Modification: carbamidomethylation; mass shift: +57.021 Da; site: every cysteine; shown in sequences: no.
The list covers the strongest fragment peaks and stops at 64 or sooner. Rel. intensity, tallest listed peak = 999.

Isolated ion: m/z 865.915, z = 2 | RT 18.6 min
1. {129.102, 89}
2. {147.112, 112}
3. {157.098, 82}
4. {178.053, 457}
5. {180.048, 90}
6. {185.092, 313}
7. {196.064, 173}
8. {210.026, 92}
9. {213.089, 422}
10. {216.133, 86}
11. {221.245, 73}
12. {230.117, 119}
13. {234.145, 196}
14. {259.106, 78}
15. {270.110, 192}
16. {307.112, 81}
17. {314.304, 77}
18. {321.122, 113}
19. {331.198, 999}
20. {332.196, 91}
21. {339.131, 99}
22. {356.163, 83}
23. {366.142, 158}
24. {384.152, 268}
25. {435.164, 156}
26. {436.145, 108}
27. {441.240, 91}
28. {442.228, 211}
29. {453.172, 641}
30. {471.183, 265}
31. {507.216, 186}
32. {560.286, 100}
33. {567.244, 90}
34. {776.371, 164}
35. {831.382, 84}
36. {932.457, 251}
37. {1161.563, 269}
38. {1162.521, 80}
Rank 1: [Delta:H(2)C(2)]-ADGNSVTQGVDTTQPSK [probable, 90%]
Monoisotopic mass: 1729.8119 Da
Matched intensity: 68%
Bond coverage: 10 of 16
Observed mass: 1729.815 Da
Stretches of unproven order: A1-D2, T7-Q8, G9-V10, D11-Q14
Interpreted peaks: 129.102 [y1-H2O], 147.112 [y1], 157.098 [int GV], 185.092 [a2], 213.089 [b2], 216.133 [y2-H2O], 234.145 [y2], 259.106 [int GNS], 270.110 [b3], 331.198 [y3], 366.142 [b4-H2O], 384.152 [b4], 441.240 [y4-H2O], 442.228 [y4-NH3], 453.172 [b5-H2O], 471.183 [b5], 776.371 [y7], 932.457 [y9], 1161.563 [y11]

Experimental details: Organism: Mus musculus. Sample details: material: cerebral cortex; genotype: Cre control; sex: male; time: 3 months of age; extract: anti-14-3-3θ immunoprecipitation. Proteolysis: trypsin. Fragmentation: HCD; instrument: LTQ Orbitrap Velos.